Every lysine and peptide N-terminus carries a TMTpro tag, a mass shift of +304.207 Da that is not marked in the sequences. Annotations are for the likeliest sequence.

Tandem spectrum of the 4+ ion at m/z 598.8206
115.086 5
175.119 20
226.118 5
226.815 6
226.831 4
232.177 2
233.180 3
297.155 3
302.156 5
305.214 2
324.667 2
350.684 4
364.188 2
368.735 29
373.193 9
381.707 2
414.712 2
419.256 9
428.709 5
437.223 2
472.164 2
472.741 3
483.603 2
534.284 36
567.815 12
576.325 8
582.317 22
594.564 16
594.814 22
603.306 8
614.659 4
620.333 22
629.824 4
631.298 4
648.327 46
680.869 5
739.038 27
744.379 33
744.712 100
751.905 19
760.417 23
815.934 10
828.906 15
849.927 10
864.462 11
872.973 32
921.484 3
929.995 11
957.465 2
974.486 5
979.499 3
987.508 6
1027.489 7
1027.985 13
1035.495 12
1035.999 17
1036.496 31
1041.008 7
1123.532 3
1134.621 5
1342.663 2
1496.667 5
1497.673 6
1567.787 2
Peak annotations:
- y1+, 175.119
- y3++, 368.735
- y6+, 1134.621
- y6++, 567.815
- y9+++, 483.603
- y10++, 760.417
- y12++, 872.973
- y12+++, 582.317
- y13++, 929.995
- y13+++, 620.333
- y14++, 987.508
- b1+, 419.256
- b2+, 534.284
- b3+, 648.327
- b9++, 629.824
- b12++, 828.906
- y8-NH3++, 680.869
- y10-NH3++, 751.905
- y11-NH3++, 815.934
- y12-NH3++, 864.462
- y13-NH3++, 921.484
- b3-NH3+, 631.298
- parent-NH3++++, 594.564
- PQ internal, 226.118
- PQA internal, 297.155
- tag ion, 305.214
- parent-NH3++++ iso1, 594.814
Candidate: NDNPQAASRPWDKER
P(correct): 0.99
Elemental formula: C90[13C]14H164N28[15N]4O32; Precursor error: -0.3 ppm; Backbone bonds with an ion: 8 of 14; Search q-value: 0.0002; Precursor neutral mass: 2391.253 Da

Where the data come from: Protease used: trypsin. Spectrometer: Orbitrap Fusion Lumos.